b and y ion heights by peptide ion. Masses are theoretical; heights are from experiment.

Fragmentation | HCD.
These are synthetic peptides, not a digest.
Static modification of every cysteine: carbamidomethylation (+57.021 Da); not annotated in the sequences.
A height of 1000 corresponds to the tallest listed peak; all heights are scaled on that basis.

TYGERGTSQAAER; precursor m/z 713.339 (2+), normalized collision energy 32
1. 175.1190 [1000] "y1"
2. 265.1183 [148] "b2"
3. 322.1397 [132] "b3"
4. 488.2520 [736] "y9++"
5. 607.2834 [176] "b5"
6. 662.8157 [174] "y12++"
7. 819.3955 [455] "y8"
8. 1051.4803 [321] "b10"
9. 1122.5175 [220] "b11"
10. 1251.5601 [666] "b12"

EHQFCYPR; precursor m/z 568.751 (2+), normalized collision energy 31
1. 175.1190 [200] "y1"
2. 267.1088 [869] "b2"
3. 272.1717 [190] "y2"
4. 395.1674 [291] "b3"
5. 435.2350 [219] "y3"
6. 504.2294 [531] "y7++"
7. 542.2358 [85] "b4"
8. 595.2657 [378] "y4"
9. 742.3341 [774] "y5"
10. 870.3927 [1000] "y6"

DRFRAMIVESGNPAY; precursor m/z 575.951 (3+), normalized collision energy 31
1. 182.0812 [110] "y1"
2. 253.1183 [10] "y2"
3. 272.1353 [2] "b2"
4. 350.1711 [47] "y3"
5. 389.1949 [1] "b6++"
6. 445.7369 [9] "b7++"
7. 495.2711 [19] "b8++"
8. 559.7924 [51] "b9++"
9. 575.3049 [63] "b4"
10. 603.3084 [26] "b10++"
11. 631.8192 [137] "b11++"
12. 688.8406 [1000] "b12++"
13. 737.3670 [24] "b13++"
14. 772.8856 [63] "b14++"
15. 777.3824 [8] "b6"
16. 890.4665 [3] "b7"

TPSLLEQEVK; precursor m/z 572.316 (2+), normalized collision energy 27
1. 147.1128 [142] "y1"
2. 199.1077 [328] "b2"
3. 246.1812 [178] "y2"
4. 286.1397 [82] "b3"
5. 373.2082 [28] "y6++"
6. 375.2238 [34] "y3"
7. 399.2238 [113] "b4"
8. 429.7502 [9] "y7++"
9. 473.2662 [52] "y8++"
10. 503.2824 [87] "y4"
11. 512.3079 [73] "b5"
12. 521.7926 [1000] "y9++"
13. 632.3250 [300] "y5"
14. 641.3505 [36] "b6"
15. 745.4091 [546] "y6"
16. 769.4091 [20] "b7"
17. 858.4931 [199] "y7"
18. 898.4517 [107] "b8"
19. 945.5251 [596] "y8"
20. 997.5201 [59] "b9"
21. 1042.5779 [41] "y9"